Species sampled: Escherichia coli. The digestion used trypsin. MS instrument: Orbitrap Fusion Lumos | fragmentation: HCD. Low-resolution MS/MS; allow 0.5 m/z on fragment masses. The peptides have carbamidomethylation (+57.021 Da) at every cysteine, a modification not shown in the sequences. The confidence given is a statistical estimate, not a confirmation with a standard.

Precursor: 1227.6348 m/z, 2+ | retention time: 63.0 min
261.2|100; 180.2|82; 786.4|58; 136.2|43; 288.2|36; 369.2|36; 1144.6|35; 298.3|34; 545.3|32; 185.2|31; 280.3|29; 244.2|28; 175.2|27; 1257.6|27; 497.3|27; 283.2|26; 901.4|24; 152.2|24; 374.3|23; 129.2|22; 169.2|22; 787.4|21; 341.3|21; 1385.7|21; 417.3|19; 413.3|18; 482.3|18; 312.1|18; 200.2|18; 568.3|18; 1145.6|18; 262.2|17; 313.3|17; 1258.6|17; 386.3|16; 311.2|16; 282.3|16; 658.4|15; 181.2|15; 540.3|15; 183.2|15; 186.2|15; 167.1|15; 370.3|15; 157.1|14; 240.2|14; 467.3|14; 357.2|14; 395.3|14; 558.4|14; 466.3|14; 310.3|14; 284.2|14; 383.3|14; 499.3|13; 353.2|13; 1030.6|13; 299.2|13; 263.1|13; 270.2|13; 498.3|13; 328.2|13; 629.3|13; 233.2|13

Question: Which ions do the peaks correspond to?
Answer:
157.1,y1-H2O
175.2,y1
233.2,a2
261.2,b2
270.2,y2-H2O
288.2,y2
374.3,b3
417.3,y3
540.3,b5-H2O
545.3,y4
558.4,b5
629.3,y10^2+
658.4,y5
786.4,y6
787.4,y6 13C
901.4,y7
1030.6,y8
1144.6,y9
1145.6,y9 13C
1257.6,y10
1258.6,y10 13C
1385.7,y11

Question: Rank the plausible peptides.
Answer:
#1 LM[Oxidation]IPSLAQAQQLNEDQIQELR	99%

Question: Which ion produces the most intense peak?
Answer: At m/z 261.2: b2, corresponding to the first 2 residues (LM), charge 1+.